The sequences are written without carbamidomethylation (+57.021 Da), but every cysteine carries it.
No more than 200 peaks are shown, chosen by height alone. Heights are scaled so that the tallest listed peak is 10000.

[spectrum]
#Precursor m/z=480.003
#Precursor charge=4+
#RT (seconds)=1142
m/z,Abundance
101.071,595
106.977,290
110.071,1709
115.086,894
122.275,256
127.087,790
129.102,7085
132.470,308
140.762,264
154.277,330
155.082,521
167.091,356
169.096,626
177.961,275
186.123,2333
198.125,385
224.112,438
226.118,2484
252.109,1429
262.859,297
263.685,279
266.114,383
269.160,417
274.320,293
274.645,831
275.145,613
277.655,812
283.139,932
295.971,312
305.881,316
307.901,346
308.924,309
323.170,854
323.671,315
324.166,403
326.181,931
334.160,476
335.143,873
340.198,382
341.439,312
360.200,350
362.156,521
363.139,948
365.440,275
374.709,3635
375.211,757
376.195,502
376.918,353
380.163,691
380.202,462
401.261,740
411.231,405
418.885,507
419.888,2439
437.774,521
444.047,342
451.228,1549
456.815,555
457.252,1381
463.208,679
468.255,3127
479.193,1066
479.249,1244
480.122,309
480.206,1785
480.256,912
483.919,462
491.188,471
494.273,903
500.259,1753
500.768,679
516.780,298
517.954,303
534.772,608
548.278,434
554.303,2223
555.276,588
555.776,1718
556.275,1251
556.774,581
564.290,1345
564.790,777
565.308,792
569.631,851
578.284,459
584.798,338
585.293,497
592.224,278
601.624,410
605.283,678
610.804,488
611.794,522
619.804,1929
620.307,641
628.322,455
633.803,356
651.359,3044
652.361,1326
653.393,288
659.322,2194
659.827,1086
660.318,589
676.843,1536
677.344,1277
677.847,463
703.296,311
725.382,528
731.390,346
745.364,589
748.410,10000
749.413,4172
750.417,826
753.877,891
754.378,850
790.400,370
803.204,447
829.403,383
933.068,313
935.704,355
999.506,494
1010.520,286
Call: GKPQGPPQQGGHPPPPQGR
How sure: secure
Explained intensity: 60%
Protein: Salivary acidic proline-rich phosphoprotein 1/2 (PRH1, P02810)
Species: Homo sapiens
Interpreted peaks: [(101.07, "Imm-Q"), (110.07, "Imm-H"), (127.09, "internal-GP-CO"), (155.08, "internal-GP"), (169.10, "b2-NH3"), (186.12, "b2"), (226.12, "b5-NH3^2"), (252.11, "internal-GGH"), (274.65, "b6-NH3^2"), (275.15, "b6-NH3^2 iso1"), (277.66, "y5^2"), (283.14, "internal-PQG"), (323.17, "b7-NH3^2"), (323.67, "b7-NH3^2 iso1"), (326.18, "y6^2"), (360.20, "y3"), (374.71, "y7^2"), (375.21, "y7^2 iso1"), (411.23, "b4"), (451.23, "b5-NH3"), (457.25, "y4"), (468.26, "b5"), (483.92, "y14^3"), (500.26, "y10^2"), (548.28, "b6-NH3"), (554.30, "y5"), (555.78, "y11-NH3^2"), (556.28, "y11-NH3^2 iso1"), (556.77, "y11-NH3^2 iso2"), (564.29, "y11^2"), (564.79, "y11^2 iso1"), (565.31, "b6"), (585.29, "b12^2"), (605.28, "internal-PQQGGH"), (619.80, "y12-NH3^2"), (620.31, "y12-NH3^2 iso1"), (628.32, "y12^2"), (651.36, "y6"), (652.36, "y6 iso1"), (676.84, "y13^2"), (677.34, "y13^2 iso1"), (677.85, "y13^2 iso2"), (731.39, "y7-NH3"), (745.36, "y15-NH3^2"), (748.41, "y7"), (749.41, "y7 iso1"), (750.42, "y7 iso2"), (753.88, "y15^2"), (754.38, "y15^2 iso1"), (999.51, "y10")]

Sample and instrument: Sampled organism(s): Homo sapiens. Method used for fragmentation: HCD.